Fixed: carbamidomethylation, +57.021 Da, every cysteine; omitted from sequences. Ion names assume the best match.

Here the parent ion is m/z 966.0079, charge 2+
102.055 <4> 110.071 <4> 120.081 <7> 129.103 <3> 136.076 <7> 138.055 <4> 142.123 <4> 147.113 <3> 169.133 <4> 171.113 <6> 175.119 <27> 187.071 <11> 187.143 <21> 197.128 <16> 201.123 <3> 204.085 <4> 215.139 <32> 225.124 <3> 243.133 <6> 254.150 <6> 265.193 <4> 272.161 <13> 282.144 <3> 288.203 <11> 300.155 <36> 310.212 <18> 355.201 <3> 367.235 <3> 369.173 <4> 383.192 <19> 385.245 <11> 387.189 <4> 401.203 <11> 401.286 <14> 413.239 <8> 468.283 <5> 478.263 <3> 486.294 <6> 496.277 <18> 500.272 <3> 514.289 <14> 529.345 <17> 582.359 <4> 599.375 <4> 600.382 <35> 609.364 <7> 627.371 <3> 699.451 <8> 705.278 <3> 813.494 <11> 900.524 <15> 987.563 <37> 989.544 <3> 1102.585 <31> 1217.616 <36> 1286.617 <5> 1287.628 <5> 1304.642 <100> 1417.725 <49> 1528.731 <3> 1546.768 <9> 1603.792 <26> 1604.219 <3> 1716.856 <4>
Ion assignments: y1 = 175.119, y2 = 288.203, y3 = 401.286, y4 = 529.345, y5 = 600.382, y6 = 699.451, y7 = 813.494, y8 = 900.524, y9 = 987.563, y10 = 1102.585, y11 = 1217.616, y12 = 1304.642, y13 = 1417.725, y14 = 1546.768, y15 = 1603.792, b2 = 215.139, b4 = 385.245, b5 = 514.289, b6 = 627.371, y12-NH3 = 1287.628, b2-H2O = 197.128, b3-H2O = 310.212, b4-H2O = 367.235, b5-H2O = 496.277, b6-H2O = 609.364, a2 = 187.143, a5 = 486.294, a6 = 599.375, internal IG = 171.113, internal GE = 187.071, internal LS = 201.123, internal EL-H2O = 225.124, internal EL = 243.133, internal TIG-H2O = 254.150, internal TIG = 272.161, internal IGE-H2O = 282.144, internal IGE = 300.155, internal GELS = 387.189, internal TIGE = 401.203, internal IGEL = 413.239, immonium E = 102.055
Call: LTIGELSDDSSNVAQLIR
Confidence in the match: 99%
Not ruled out: -
Modified residues: none; Elemental formula: C81H139N23O31; Precursor mass error: +0.3 ppm; Bond coverage: 16 of 17; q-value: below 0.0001; Taxon: Mus musculus

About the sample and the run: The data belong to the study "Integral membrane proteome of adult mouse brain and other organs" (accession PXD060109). Source species: Mus musculus. Sample conditions: genotype: wild type; material: spleen; extract: integral membrane fraction (carbonate-extracted); time: adult. Proteins were proteolysed with trypsin.